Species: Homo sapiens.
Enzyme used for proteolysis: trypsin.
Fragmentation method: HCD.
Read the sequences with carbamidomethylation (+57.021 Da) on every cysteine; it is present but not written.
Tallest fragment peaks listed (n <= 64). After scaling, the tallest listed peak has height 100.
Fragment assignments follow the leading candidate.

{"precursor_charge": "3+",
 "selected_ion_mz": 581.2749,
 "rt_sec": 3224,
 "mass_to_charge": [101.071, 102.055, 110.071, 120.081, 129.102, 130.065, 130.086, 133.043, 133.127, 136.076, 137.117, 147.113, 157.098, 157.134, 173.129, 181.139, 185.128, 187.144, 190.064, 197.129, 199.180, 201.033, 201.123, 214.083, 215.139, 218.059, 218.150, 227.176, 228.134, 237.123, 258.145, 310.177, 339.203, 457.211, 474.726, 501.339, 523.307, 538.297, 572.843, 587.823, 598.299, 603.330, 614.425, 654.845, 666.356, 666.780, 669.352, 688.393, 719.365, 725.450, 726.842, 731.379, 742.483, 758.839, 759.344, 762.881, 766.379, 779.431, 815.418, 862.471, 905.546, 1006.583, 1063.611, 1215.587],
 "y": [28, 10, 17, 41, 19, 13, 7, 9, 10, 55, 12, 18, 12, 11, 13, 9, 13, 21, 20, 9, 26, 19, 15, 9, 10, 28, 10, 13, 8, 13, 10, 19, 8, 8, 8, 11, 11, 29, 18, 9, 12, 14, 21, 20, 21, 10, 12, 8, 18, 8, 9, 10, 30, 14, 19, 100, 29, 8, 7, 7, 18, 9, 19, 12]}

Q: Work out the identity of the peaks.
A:
102.06  immonium E
129.10  y1-H2O+
130.09  y1-NH3+
133.04  immonium C(cam)
136.08  immonium Y
147.11  y1+
190.06  a2+
218.06  b2+
310.18  y2+
457.21  int PMVE
598.30  y9++
654.85  y10++
719.37  y11++
762.88  y12++
766.38  y6+

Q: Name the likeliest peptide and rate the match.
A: {"GCSELCRIPMVEYK": 0.99}

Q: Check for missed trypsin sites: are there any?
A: Yes, 1; the enzyme did not cut after R7.

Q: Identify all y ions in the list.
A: y1, y2, y6, y9, y10, y11 and y12.

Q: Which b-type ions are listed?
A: b2.